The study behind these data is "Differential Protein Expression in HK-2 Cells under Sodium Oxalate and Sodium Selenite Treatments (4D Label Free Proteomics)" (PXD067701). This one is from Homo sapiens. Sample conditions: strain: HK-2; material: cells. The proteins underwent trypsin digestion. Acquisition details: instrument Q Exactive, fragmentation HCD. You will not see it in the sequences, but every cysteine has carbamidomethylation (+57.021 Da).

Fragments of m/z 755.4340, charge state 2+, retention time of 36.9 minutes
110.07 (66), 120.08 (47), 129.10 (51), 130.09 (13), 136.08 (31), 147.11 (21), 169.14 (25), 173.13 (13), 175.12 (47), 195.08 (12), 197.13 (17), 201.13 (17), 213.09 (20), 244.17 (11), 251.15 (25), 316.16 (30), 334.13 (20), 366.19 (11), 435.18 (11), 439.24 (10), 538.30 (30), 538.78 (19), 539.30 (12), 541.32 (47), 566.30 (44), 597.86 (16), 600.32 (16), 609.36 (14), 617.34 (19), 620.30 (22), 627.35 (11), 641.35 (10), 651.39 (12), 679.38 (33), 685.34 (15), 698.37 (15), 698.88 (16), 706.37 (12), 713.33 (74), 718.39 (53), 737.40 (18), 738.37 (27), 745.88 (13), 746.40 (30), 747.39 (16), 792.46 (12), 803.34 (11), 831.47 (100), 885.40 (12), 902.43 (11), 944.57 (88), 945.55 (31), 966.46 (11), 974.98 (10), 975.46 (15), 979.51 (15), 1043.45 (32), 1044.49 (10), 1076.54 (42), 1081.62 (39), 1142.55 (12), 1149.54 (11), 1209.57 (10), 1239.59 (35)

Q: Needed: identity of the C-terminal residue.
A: Residue: arginine (R).

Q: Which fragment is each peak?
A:
- y7, 831.47
- y8, 944.57
- imm(H), 110.07
- y6, 718.39
- y9^2+, 541.32
- y1, 175.12
- b5, 566.30
- y9, 1081.62
- b6, 679.38
- b3, 316.16
- a5, 538.30
- int LH, 251.15
- y5, 617.34
- b2, 201.13
- y10^2+, 597.86
- y5-17, 600.32
- y12^2+, 698.88
- a2, 173.13
- a6, 651.39
- b7, 792.46

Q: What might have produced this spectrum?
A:
1. LSDLHLLTQSQVR, high

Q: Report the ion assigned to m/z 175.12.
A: mz=175.12; ion=y1; description=the last residue (R), charge 1+

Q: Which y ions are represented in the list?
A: y1, y5, y6, y7, y8, y9, y10 and y12.

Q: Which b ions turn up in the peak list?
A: b2, b3, b5, b6 and b7.

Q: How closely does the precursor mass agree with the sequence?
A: Theory gives m/z 755.4228; the error is then +14.8 ppm.